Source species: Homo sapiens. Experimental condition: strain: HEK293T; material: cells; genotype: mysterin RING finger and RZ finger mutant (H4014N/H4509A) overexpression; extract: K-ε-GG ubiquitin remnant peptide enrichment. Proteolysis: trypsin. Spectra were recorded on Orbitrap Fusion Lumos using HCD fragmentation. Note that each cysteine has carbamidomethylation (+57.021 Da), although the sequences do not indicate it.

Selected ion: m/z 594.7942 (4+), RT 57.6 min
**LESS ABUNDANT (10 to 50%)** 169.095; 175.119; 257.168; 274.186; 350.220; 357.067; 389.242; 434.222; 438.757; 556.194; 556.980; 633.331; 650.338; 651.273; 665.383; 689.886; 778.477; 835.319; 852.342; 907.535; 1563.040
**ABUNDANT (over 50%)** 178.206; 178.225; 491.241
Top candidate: VIHVAGK(gg)ETTNIFSNCGCVR [90%]
PTMs: a diglycine remnant of ubiquitin on K7; Precursor mass error: +0.1 ppm; Share of listed intensity explained: 39%; Cleavages seen: 7 of 19; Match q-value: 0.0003; Source protein: Ataxin-10 (ATXN10, Q9UBB4); Protein positions: 339-358
Peak annotations:
- y1, 175.119
- y2, 274.186
- b3, 350.220
- y3, 434.222
- y4, 491.241
- y5, 651.273
- y7-NH3, 835.319
- y7, 852.342